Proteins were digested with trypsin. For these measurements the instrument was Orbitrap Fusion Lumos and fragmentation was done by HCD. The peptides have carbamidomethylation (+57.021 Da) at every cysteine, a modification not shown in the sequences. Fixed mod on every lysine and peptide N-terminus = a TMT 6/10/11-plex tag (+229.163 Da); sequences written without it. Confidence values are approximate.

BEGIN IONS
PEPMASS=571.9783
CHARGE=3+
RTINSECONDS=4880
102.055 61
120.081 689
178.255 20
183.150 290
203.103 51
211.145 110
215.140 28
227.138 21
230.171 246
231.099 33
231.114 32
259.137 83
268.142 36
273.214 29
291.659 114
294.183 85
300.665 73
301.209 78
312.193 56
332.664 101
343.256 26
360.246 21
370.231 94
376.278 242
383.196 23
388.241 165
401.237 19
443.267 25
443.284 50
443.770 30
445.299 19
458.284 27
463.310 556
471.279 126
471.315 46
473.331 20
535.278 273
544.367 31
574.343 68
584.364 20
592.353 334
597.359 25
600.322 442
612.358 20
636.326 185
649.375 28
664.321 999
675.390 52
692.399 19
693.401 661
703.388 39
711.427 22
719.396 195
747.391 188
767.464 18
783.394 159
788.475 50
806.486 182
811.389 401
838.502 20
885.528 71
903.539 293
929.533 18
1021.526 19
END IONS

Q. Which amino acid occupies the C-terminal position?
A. Residue: lysine (K).

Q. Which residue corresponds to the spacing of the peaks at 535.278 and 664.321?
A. Gap 129.043: glutamate (E), residue mass 129.043.

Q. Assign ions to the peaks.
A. y1 376.278, y2 463.310, y3 592.353, y4 693.401, y5 806.486, y6 903.539, b1 301.209, b2 388.241, b3 535.278, b4 664.321, b5 811.389, b7 1021.526, y2-H2O 445.299, y3-H2O 574.343, y4-H2O 675.390, y5-H2O 788.475, y6-H2O 885.528, y6-H2O²⁺ 443.267, b2-H2O 370.231, b3-CH4SO 471.279, b4-CH4SO 600.322, b5-CH4SO 747.391, a1 273.214, a2 360.246, a4 636.326, a5 783.394, int(PL-CO) 183.150, int(TQ[Deamidated]-CO) 203.103, int(PL) 211.145, int(LT) 215.140, int(TQ[Deamidated]) 231.099, int(PLT-H2O) 294.183, int(PLT) 312.193, Imm-E 102.055, Imm-F 120.081, whole tag 230.171

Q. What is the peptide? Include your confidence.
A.
1. ASM[Oxidation]EFPLTQ[Deamidated]SK, 99%